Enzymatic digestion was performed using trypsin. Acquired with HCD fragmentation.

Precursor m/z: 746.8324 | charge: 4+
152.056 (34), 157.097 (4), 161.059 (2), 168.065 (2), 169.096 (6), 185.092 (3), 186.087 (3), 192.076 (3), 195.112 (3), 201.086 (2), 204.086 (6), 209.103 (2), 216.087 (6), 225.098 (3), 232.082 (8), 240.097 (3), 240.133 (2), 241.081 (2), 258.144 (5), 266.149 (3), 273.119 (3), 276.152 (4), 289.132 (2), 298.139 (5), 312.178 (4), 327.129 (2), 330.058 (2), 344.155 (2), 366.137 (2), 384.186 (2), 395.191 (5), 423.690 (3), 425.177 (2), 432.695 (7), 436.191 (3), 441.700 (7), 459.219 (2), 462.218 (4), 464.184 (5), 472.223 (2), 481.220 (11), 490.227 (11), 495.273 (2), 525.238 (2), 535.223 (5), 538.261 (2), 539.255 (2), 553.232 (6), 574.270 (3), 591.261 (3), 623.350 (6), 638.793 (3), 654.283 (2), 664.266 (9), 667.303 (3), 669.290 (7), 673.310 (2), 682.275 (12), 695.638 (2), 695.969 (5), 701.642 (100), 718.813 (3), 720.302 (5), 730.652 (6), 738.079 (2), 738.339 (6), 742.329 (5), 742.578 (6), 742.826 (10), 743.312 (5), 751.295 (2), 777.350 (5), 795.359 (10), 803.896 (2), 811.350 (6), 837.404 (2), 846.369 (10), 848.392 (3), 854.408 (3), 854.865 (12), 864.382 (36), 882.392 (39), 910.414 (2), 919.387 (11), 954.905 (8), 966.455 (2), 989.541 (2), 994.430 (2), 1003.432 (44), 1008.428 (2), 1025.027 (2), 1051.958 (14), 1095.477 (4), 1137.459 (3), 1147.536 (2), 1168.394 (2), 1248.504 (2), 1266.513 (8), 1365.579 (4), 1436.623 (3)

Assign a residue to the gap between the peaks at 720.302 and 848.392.
For a gap of 128.090, the match is lysine (K), with residue mass 128.095.

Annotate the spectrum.
276.152 is y2 +EK, 462.218 is y4 +GE, 591.261 is y5 +E, 720.302 is y6 +E, 848.392 is y7 +K, 1008.428 is y8 +C[Carbamidomethyl], 1137.459 is y9 +E, 1266.513 is y10 +E, 1365.579 is y11 +V, 1436.623 is y12 +A, 718.813 is y12²⁺, 811.350 is y14²⁺ +GQ, 854.865 is y15²⁺ +S, 919.387 is y16²⁺ +E, 954.905 is y17²⁺ +A, 1003.432 is y18²⁺ +P, 669.290 is y18³⁺, 1051.958 is y19²⁺ +P, 701.642 is y19³⁺, 1095.477 is y20²⁺ +S, 730.652 is y20³⁺, 553.232 is b5, 682.275 is b6 +E, 795.359 is b7 +I, 882.392 is b8 +S, 441.700 is b8²⁺, 490.227 is b9²⁺ +P, 1147.536 is b11 +PA, 574.270 is b11²⁺, 638.793 is b12²⁺ +E, 258.144 is y2-H2O, 1248.504 is y10-H2O, 994.430 is y18-H2O²⁺, 240.097 is b2-H2O, 241.081 is b2-NH3, 327.129 is b3-H2O, 464.184 is b4-H2O, 535.223 is b5-H2O, 664.266 is b6-H2O, 777.350 is b7-H2O, 864.382 is b8-H2O, 432.695 is b8-H2O²⁺, 481.220 is b9-H2O²⁺, 525.238 is a5, 654.283 is a6, 742.329 is parent-H2O⁴⁺, 742.578 is parent-NH3⁴⁺, 157.097 is internal SP-CO, 169.096 is internal PA, 185.092 is internal SP, 186.087 is internal GQ, 195.112 is internal PP, 201.086 is internal AE, 209.103 is internal HA, 225.098 is internal SH, 266.149 is internal PPA, 273.119 is internal SGQ, 289.132 is internal C[Carbamidomethyl]K, 298.139 is internal PAE, 344.155 is internal SGQA, 395.191 is internal PPAE, 425.177 is internal SHAE, 742.826 is parent-NH3⁴⁺ iso1

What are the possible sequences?
EQSHAEISPPAESGQAVEEC[Carbamidomethyl]KEEGEEK [99%]

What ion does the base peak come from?
The peak at m/z 701.642 belongs to y19³⁺, i.e. the last 19 residues (PPAESGQAVEECKEEGEEK), charge 3+.

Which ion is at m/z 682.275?
m/z: 682.275 | Ion: b6 | Description: the first 6 residues (EQSHAE), charge 1+

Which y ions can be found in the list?
y2, y4, y5, y6, y7, y8, y9, y10, y11, y12, y14, y15, y16, y17, y18, y19 and y20.

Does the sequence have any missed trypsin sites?
1 left uncut: after K21.